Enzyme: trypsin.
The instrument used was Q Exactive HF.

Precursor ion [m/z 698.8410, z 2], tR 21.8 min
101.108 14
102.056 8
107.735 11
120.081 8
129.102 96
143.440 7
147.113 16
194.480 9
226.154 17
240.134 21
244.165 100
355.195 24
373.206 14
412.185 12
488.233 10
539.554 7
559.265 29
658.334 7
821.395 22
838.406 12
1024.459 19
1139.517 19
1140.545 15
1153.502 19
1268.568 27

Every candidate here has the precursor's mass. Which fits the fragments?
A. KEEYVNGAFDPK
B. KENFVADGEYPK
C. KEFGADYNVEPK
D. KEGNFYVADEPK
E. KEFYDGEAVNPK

Candidate D: KEGNFYVADEPK. Compare the matched b and y ions: 5 for A, 5 for B, 7 for C, 12 for D and 5 for E.

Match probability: 99%
Identified fragments:
- 147.113: y1
- 244.165: y2
- 373.206: y3
- 488.233: y4
- 559.265: y5
- 658.334: y6
- 821.395: y7
- 1139.517: y10
- 1268.568: y11
- 838.406: b7
- 1024.459: b9
- 1153.502: b10
- 129.102: y1-H2O
- 226.154: y2-H2O
- 355.195: y3-H2O
- 240.134: b2-H2O
- 412.185: b4-NH3
- 101.108: a1
- 120.081: imm(F)